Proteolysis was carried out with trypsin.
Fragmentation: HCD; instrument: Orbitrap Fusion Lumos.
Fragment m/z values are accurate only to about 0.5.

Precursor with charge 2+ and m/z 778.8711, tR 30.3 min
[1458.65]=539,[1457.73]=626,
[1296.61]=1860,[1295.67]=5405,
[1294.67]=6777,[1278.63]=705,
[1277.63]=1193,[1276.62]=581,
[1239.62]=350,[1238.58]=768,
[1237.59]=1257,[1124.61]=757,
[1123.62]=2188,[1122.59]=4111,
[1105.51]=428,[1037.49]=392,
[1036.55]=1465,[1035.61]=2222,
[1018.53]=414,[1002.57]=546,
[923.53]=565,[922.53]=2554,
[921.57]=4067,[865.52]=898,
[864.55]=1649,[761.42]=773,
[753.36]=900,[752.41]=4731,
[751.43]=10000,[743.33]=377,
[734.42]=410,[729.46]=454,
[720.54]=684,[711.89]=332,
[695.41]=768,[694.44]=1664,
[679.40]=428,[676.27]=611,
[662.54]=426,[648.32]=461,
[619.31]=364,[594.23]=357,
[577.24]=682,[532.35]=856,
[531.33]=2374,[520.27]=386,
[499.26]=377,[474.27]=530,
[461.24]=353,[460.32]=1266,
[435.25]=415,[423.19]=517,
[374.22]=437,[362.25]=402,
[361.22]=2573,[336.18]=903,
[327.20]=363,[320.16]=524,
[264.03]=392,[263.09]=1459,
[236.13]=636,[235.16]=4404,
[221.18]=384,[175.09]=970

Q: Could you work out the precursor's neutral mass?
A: 1555.728 Da, found by subtracting 1.00728 from the m/z and multiplying the difference by 2.

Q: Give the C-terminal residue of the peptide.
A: Arginine (R).

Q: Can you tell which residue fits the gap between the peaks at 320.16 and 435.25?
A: They sit 115.09 apart, and that matches aspartate (D) (residue mass 115.03).

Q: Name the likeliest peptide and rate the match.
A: VYGDSNGIGYAVGER
Reliability: 99%

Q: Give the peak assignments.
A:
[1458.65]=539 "y14 iso1",[1457.73]=626 "y14",
[1296.61]=1860 "n/a",[1295.67]=5405 "y13 iso1",
[1294.67]=6777 "y13",[1278.63]=705 "y13-NH3 iso1",
[1277.63]=1193 "y13-NH3",[1276.62]=581 "y13-H2O",
[1239.62]=350 "n/a",[1238.58]=768 "y12 iso1",
[1237.59]=1257 "y12",[1124.61]=757 "n/a",
[1123.62]=2188 "y11 iso1",[1122.59]=4111 "y11",
[1105.51]=428 "y11-NH3",[1037.49]=392 "n/a",
[1036.55]=1465 "y10 iso1",[1035.61]=2222 "y10",
[1018.53]=414 "y10-NH3",[1002.57]=546 "n/a",
[923.53]=565 "n/a",[922.53]=2554 "y9 iso1",
[921.57]=4067 "y9",[865.52]=898 "y8 iso1",
[864.55]=1649 "y8",[761.42]=773 "n/a",
[753.36]=900 "n/a",[752.41]=4731 "y7 iso1",
[751.43]=10000 "y7",[743.33]=377 "n/a",
[734.42]=410 "y7-NH3",[729.46]=454 "y14++",
[720.54]=684 "n/a",[711.89]=332 "n/a",
[695.41]=768 "y6 iso1",[694.44]=1664 "y6",
[679.40]=428 "n/a",[676.27]=611 "b7-NH3",
[662.54]=426 "n/a",[648.32]=461 "n/a",
[619.31]=364 "b6-NH3",[594.23]=357 "n/a",
[577.24]=682 "n/a",[532.35]=856 "y5 iso1",
[531.33]=2374 "y5",[520.27]=386 "n/a",
[499.26]=377 "n/a",[474.27]=530 "n/a",
[461.24]=353 "y4 iso1",[460.32]=1266 "y4",
[435.25]=415 "b4",[423.19]=517 "n/a",
[374.22]=437 "n/a",[362.25]=402 "y3 iso1",
[361.22]=2573 "y3",[336.18]=903 "n/a",
[327.20]=363 "n/a",[320.16]=524 "b3",
[264.03]=392 "n/a",[263.09]=1459 "b2",
[236.13]=636 "n/a",[235.16]=4404 "a2",
[221.18]=384 "n/a",[175.09]=970 "y1"

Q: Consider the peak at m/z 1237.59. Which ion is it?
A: m/z 1237.59: y12, the last 12 residues (DSNGIGYAVGER), charge 1+.